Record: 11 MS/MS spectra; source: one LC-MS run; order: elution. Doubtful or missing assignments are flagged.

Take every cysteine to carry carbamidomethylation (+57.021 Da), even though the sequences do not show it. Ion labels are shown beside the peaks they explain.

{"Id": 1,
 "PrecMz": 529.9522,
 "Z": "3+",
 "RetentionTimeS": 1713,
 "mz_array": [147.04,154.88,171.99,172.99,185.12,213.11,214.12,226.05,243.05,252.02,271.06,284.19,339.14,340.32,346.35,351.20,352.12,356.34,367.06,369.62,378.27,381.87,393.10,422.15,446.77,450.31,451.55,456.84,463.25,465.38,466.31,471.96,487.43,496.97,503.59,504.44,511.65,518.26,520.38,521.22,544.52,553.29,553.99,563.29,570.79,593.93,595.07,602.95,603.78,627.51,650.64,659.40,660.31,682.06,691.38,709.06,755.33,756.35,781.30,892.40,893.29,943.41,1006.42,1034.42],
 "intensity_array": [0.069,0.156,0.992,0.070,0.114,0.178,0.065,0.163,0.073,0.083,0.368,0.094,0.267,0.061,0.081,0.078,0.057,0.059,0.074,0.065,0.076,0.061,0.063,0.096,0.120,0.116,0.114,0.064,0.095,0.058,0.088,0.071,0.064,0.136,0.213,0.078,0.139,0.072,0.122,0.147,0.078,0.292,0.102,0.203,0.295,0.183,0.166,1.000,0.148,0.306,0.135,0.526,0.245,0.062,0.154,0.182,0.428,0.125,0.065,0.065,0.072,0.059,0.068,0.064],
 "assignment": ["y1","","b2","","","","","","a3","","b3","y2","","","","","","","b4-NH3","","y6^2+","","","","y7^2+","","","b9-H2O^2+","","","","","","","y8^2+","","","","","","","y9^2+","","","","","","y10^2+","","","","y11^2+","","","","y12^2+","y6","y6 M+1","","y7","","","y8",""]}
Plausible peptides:
#1 GNVIVVNHPM(ox)VQHK (0.99)
Mass error: -0.2 ppm; Species: Filifactor alocis; Order not fixed by the main ion series: G1-N2, P9-Q12

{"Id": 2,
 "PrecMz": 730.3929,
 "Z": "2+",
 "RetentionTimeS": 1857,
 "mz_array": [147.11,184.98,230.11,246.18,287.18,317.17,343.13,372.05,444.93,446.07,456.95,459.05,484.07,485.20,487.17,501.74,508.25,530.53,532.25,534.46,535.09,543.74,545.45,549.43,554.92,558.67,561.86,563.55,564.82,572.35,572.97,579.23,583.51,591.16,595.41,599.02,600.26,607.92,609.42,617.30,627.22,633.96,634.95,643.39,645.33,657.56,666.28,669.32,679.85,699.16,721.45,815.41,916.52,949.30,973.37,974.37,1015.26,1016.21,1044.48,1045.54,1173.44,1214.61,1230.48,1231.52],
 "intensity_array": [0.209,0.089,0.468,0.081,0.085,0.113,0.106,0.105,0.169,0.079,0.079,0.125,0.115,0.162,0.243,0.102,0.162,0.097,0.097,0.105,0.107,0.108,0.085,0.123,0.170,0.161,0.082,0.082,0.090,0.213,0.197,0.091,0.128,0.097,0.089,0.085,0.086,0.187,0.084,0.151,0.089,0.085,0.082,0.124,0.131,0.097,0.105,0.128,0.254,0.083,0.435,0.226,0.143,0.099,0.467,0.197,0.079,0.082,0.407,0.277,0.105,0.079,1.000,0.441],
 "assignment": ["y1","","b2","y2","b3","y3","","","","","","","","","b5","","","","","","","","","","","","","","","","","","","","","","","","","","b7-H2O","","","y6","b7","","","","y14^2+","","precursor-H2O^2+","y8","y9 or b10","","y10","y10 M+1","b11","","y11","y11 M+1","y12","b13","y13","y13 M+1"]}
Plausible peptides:
#1 TKGEAGTGDVVQAVK (0.99)
Mass error: +2.3 ppm; Species: Filifactor alocis; Order not fixed by the main ion series: G6-T7, G8-D9

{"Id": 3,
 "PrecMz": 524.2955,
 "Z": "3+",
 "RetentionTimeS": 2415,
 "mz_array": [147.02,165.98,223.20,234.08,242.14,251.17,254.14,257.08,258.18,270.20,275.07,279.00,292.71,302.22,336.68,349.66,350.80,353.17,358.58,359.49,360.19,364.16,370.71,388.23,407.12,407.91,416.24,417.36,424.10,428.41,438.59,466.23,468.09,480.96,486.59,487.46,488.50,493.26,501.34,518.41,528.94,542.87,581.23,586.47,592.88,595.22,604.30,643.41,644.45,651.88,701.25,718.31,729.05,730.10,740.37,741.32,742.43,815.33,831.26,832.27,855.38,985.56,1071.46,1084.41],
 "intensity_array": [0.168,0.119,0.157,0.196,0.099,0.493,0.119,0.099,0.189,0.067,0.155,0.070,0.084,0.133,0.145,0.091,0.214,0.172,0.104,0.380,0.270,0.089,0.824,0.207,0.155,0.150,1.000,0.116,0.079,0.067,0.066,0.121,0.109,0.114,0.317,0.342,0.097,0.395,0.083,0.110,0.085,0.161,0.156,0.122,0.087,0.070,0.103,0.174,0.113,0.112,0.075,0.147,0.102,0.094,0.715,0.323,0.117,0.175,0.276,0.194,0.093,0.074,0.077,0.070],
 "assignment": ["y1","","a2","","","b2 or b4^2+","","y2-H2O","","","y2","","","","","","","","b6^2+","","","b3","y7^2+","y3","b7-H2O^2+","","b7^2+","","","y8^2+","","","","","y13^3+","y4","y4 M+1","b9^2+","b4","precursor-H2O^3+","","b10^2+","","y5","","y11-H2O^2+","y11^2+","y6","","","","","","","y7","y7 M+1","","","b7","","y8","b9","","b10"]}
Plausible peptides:
#1 IHIHTNDPGVVLQK (0.99)
Mass error: +1.2 ppm; Species: Filifactor alocis; Order not fixed by the main ion series: H2-I3, T5-N6

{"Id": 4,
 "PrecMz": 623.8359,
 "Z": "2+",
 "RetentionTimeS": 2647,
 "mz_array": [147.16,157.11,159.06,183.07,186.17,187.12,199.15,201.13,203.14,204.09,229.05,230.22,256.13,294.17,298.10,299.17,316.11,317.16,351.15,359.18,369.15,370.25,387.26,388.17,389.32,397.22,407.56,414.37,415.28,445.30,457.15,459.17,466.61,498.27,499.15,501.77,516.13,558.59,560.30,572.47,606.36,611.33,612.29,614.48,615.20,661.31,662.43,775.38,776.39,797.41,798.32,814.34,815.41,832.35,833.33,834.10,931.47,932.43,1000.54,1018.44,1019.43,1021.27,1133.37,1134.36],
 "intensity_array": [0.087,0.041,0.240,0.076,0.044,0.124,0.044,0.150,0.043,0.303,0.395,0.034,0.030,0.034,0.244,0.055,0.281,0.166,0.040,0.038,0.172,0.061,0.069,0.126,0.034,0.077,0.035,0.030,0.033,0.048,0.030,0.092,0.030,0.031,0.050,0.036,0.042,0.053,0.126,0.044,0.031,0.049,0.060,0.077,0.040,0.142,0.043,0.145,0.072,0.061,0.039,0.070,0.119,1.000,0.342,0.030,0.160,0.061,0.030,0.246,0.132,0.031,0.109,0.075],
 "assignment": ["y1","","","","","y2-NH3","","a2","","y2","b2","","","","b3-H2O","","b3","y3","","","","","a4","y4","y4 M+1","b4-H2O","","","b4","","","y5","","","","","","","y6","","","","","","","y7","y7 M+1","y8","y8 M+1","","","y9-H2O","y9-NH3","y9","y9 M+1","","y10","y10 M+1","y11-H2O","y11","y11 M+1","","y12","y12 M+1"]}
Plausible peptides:
#1 LDSVGNTTAAIGK (0.99)
Mass error: +0.6 ppm; Species: Filifactor alocis; Order not fixed by the main ion series: none

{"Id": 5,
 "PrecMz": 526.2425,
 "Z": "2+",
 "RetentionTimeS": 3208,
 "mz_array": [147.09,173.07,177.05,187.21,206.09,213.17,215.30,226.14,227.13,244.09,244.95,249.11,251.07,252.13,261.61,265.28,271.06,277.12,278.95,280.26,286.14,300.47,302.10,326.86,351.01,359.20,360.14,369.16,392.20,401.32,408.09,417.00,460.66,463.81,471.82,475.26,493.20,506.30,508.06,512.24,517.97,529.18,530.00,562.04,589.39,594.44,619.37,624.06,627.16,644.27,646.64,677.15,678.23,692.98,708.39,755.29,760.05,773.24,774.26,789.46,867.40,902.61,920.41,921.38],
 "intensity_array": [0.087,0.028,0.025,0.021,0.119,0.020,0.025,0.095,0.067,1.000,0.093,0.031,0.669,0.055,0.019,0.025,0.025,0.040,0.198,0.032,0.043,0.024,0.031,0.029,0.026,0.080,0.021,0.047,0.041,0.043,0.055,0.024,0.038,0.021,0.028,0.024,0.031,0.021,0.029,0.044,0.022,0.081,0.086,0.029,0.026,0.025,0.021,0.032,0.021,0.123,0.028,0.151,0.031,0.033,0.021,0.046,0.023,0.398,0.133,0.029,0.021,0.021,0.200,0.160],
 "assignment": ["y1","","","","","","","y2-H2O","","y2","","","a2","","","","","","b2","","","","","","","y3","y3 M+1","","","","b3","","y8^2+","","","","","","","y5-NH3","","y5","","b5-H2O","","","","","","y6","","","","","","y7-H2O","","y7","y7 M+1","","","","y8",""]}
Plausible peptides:
#1 MFEDGIDPK (0.99)
Mass error: +1.2 ppm; Species: Filifactor alocis; Order not fixed by the main ion series: G5-I6

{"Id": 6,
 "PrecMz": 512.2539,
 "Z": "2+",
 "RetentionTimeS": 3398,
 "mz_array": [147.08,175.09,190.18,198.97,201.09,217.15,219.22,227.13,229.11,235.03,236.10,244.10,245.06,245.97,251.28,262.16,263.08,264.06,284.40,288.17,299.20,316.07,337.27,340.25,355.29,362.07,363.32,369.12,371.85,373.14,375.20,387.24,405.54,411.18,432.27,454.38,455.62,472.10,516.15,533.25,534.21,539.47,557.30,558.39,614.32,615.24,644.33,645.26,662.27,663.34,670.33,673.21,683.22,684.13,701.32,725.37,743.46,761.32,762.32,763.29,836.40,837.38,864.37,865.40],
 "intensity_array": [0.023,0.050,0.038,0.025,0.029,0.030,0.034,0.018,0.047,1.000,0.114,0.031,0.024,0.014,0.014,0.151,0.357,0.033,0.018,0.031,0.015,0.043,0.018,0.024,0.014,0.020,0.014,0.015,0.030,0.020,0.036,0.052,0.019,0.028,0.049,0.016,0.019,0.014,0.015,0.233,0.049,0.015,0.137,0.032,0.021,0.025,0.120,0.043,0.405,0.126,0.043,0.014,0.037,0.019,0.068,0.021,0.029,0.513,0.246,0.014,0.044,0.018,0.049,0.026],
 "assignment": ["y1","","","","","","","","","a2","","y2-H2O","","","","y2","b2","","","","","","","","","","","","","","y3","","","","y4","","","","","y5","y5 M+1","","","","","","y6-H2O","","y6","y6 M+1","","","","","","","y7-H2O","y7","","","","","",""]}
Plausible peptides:
#1 DFVETGLDK (0.99)
Mass error: +1.2 ppm; Species: Filifactor alocis; Order not fixed by the main ion series: D1-F2

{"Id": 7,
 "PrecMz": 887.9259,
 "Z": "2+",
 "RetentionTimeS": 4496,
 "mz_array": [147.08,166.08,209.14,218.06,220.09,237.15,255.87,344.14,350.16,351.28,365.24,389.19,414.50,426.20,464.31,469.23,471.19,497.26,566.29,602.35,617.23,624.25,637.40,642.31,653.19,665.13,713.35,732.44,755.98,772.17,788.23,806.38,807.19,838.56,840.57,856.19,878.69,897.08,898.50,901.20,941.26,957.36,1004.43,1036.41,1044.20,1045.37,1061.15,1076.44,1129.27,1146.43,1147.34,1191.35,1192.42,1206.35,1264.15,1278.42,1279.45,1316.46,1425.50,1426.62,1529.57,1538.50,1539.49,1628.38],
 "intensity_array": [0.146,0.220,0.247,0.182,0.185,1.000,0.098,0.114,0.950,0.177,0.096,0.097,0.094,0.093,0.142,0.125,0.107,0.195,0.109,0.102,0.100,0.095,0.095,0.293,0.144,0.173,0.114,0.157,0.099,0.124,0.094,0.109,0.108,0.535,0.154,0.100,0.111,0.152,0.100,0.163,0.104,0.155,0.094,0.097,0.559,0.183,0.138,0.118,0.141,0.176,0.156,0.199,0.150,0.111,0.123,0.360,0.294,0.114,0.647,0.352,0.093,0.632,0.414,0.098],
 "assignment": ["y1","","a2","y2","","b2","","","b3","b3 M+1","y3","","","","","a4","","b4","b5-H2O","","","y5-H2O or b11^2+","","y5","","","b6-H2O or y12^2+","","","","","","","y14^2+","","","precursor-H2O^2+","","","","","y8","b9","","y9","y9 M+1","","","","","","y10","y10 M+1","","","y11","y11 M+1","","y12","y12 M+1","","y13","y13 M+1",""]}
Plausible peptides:
#1 VHLFSFSGEENYFAK (0.99)
Mass error: +0.6 ppm; Species: Filifactor alocis; Order not fixed by the main ion series: G8-E9, N11-Y12

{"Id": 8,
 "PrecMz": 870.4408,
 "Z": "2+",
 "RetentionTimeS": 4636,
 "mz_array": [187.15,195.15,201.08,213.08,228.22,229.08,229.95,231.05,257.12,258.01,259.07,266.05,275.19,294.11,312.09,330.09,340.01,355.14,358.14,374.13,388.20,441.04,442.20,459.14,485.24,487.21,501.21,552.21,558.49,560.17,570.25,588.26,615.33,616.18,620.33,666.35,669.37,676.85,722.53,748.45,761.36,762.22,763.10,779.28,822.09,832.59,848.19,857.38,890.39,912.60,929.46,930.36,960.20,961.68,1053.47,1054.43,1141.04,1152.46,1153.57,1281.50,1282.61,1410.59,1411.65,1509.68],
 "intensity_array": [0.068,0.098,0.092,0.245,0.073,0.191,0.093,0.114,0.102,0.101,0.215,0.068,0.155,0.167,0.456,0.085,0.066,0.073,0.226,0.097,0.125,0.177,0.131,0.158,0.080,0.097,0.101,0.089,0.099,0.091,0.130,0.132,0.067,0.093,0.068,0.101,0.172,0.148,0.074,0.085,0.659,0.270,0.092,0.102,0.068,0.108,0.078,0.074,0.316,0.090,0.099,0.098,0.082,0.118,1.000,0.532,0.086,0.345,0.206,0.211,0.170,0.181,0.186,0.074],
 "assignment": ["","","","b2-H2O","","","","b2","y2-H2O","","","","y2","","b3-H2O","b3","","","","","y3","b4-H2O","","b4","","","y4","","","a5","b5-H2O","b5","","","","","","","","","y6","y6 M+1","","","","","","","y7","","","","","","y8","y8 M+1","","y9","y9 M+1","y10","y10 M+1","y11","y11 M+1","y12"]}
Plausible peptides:
#1 ETVEEVYEPYLIQK (0.99)
Mass error: +0.3 ppm; Species: Filifactor alocis; Order not fixed by the main ion series: E1-T2, P9-Y10, Q13-K14

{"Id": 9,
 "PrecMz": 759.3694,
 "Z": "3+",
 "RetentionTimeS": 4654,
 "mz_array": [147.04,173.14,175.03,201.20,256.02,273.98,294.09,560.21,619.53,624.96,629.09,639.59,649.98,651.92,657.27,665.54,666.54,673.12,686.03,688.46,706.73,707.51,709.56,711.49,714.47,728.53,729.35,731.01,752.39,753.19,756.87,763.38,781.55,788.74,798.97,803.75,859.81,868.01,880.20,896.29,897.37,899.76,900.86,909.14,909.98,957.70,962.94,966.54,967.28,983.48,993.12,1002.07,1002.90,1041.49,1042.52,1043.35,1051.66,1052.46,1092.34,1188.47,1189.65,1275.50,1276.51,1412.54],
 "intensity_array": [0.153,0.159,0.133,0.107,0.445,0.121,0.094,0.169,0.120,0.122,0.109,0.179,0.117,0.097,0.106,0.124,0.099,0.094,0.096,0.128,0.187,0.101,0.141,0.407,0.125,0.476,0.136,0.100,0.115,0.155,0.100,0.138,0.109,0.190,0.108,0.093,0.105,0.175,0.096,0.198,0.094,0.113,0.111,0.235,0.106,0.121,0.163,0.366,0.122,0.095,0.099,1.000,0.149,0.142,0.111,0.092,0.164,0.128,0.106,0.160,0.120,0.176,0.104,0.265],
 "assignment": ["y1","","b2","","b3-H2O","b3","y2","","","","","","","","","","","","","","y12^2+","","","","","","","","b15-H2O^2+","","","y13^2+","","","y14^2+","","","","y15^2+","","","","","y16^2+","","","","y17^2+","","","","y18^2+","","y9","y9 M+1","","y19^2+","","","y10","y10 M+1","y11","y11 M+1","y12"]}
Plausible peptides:
#1 SSVADGYAIHSFTGQGYQLFK (0.99)
Mass error: -2.0 ppm; Species: Filifactor alocis; Order not fixed by the main ion series: T13-L19

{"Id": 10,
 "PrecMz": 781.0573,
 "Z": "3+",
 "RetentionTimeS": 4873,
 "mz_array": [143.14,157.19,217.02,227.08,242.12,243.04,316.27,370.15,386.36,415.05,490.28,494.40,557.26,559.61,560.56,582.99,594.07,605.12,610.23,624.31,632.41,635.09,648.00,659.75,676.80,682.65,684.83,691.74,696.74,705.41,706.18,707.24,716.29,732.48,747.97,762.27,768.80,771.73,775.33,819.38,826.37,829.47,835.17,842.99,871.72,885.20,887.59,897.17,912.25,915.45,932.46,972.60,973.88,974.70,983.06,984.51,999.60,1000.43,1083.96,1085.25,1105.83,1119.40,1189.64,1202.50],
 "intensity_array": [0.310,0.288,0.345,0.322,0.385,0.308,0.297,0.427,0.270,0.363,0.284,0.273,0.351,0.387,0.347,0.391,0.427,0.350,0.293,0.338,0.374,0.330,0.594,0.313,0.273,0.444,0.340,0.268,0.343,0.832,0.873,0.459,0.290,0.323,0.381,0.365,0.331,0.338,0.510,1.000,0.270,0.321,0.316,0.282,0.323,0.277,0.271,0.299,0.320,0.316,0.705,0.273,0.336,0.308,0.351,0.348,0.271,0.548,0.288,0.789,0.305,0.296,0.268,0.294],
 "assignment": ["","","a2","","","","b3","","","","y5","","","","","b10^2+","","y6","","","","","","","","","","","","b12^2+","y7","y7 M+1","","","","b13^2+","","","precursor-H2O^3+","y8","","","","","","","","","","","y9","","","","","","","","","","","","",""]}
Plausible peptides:
#1 M(ox)PAIIEHLENMNLLTDSQGAK (0.80)
#2 MPAIIEHLENM(ox)NLLTDSQGAK (0.05)
Same sequence; the site is what is uncertain.
Species: Filifactor alocis

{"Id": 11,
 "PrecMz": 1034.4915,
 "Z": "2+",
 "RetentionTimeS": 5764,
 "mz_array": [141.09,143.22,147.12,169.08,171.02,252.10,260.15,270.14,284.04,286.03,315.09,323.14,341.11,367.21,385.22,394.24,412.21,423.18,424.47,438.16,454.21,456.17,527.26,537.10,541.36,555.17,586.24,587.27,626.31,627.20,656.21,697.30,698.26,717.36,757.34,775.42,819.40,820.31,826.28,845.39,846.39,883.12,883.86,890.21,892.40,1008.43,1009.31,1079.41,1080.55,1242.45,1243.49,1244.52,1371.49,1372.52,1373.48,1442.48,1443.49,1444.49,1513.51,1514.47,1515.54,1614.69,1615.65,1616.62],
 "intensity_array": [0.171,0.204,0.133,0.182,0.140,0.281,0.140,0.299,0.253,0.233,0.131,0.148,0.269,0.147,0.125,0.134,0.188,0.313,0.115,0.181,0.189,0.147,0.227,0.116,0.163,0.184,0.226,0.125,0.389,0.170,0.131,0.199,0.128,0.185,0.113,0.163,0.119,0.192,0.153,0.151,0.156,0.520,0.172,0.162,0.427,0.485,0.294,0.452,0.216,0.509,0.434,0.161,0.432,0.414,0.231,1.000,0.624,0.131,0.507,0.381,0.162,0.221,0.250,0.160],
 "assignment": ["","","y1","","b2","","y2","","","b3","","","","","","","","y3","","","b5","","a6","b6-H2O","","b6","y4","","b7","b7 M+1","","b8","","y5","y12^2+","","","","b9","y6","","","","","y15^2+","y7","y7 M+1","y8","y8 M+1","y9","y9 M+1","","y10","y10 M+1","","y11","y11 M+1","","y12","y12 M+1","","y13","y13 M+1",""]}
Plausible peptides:
#1 AVDPATAAEYAYQMYYLK (0.99)
Mass error: +1.2 ppm; Species: Filifactor alocis; Order not fixed by the main ion series: A1-V2, P4-A5

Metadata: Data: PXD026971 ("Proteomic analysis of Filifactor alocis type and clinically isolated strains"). Species sampled: Filifactor alocis. Recorded for this sample: material: cells; medium: fastidious anaerobe agar; time: 3 days; extract: tryptic digest (PreOmics iST). The protein sample was treated with trypsin for digestion. Fragment spectra were generated by HCD and measured on Orbitrap Fusion. Fragment masses are of low resolution, good to about 0.5 m/z.